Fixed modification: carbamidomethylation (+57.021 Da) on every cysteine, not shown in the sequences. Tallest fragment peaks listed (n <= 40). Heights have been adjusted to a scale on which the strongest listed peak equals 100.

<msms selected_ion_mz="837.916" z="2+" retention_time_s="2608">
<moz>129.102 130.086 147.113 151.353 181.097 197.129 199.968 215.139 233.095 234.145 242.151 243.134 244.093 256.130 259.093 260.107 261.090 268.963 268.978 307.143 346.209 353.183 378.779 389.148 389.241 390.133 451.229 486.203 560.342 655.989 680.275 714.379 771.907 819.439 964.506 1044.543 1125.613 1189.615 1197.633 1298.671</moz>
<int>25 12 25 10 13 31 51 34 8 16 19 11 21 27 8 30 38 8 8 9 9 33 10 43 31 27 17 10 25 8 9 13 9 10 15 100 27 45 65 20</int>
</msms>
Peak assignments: 147.11 -> y1 | 389.24 -> y3 | 1189.62 -> y10 | 243.13 -> b2 | 129.10 -> y1-H2O | 130.09 -> y1-NH3 | 1125.61 -> y10-CH4SO | 353.18 -> b3-H2O | 215.14 -> a2
Best candidate: EIQDPETNM[Oxidation]VILEK, 0.90
Modifications: oxidation on M9
Chemical formula: C71H119N17O27S
Monoisotopic mass: 1673.8182 Da
Precursor neutral mass: 1673.817 Da
Residues the ladder does not order: E1-I2, Q3-D4, P5-I11, L12-E13

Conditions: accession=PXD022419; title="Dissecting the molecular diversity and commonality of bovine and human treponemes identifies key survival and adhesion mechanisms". The sample: organism: Treponema phagedenis; material: cell pellet. Digested with trypsin. Analysis was carried out on Q Exactive.